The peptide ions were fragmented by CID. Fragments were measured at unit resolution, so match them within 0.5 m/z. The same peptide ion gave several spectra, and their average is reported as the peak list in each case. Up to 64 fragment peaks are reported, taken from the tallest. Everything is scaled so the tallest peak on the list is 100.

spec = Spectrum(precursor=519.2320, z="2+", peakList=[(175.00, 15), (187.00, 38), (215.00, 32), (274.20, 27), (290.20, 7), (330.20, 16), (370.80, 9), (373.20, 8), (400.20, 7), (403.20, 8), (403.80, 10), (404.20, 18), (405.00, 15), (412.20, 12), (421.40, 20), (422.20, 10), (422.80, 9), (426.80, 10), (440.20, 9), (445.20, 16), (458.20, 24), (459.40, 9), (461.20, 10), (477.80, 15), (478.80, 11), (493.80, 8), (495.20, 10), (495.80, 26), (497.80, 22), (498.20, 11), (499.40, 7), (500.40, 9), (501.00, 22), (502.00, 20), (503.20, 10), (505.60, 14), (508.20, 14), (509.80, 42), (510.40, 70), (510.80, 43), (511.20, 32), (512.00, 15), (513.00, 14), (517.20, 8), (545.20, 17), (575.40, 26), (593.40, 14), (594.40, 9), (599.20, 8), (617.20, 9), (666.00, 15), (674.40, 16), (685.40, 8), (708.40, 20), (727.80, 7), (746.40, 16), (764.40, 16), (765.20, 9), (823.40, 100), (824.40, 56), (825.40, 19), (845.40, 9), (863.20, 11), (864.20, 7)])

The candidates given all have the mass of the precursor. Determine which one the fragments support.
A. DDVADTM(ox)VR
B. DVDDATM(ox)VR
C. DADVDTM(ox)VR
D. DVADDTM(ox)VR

B, peptide DVDDATM(ox)VR.

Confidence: 0.99
Peak annotations: y2 at 274.20, y3 at 421.40, y5 at 593.40, y6 at 708.40, y7 at 823.40, y7²⁺ at 412.20, b2 at 215.00, b3 at 330.20, b4 at 445.20, b6 at 617.20, b7 at 764.40, y3-NH3 at 404.20, b5-H2O at 498.20, b6-H2O at 599.20, b7-H2O at 746.40, b8-H2O at 845.40, p-H2O²⁺ at 510.40, y7 M+1 at 824.40